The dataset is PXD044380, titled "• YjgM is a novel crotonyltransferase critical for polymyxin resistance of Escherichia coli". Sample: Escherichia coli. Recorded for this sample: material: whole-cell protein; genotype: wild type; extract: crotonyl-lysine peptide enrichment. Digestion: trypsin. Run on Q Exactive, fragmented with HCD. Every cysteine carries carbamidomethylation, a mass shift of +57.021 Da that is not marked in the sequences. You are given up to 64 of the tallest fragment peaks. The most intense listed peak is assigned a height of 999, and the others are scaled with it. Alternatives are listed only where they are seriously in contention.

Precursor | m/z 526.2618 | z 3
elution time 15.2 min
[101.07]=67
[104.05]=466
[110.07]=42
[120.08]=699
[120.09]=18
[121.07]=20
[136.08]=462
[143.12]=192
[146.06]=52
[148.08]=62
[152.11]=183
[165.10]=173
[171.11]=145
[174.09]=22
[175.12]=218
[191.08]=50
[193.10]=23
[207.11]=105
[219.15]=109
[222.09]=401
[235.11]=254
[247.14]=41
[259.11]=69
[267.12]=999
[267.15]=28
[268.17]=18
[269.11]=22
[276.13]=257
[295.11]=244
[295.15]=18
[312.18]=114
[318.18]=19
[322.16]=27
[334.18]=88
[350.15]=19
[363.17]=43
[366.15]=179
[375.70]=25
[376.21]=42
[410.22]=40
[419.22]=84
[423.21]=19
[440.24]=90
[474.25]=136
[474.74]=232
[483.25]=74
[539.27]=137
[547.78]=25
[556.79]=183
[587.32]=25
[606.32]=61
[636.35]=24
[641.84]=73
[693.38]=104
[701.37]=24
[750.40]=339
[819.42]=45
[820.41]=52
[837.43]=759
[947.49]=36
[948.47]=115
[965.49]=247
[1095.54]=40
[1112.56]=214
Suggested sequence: MYAVFQSGGK[+68.0262]QHR (99%)
Modified residues: crotonylation on K10; Formula: C70H105N21O19S; Calculated mass: 1575.7616 Da; Error: +1.2 ppm; From protein: Large ribosomal subunit protein bL21 (rplU, P0AG49); Protein positions: 1-13; Species: Escherichia coli; Precursor neutral mass: 1575.764 Da; Order not shown by the fragments: M1-Y2, G9-K10
Labelled peaks: a2 (267.12) | y7 (837.43) | imm(F) (120.08) | imm(M) (104.05) | imm(Y) (136.08) | y6 (750.40) | internal FQ (276.13) | internal YA (235.11) | y8 (965.49) | b2 (295.11) | y8-NH3++ (474.74) | y1 (175.12) | y9 (1112.56) | internal AV-CO (143.12) | y9++ (556.79) | b3 (366.15) | internal AV (171.11) | y8-H2O++ (474.25) | y8-NH3 (948.47) | y2 (312.18) | internal VF-CO (219.15) | internal YA-CO (207.11) | y5 (693.38) | y3 (440.24) | internal YAV (334.18) | y7++ (419.22) | y8++ (483.25) | y11++ (641.84) | imm(Q) (101.07) | y10++ (606.32) | y7-NH3 (820.41) | y7-H2O (819.42) | internal FQS (363.17) | imm(H) (110.07) | internal VF (247.14) | y7-H2O++ (410.22) | y9-NH3 (1095.54) | y8-H2O (947.49) | y6++ (375.70) | y9-H2O++ (547.78) | internal AVF (318.18) | y3-NH3 (423.21)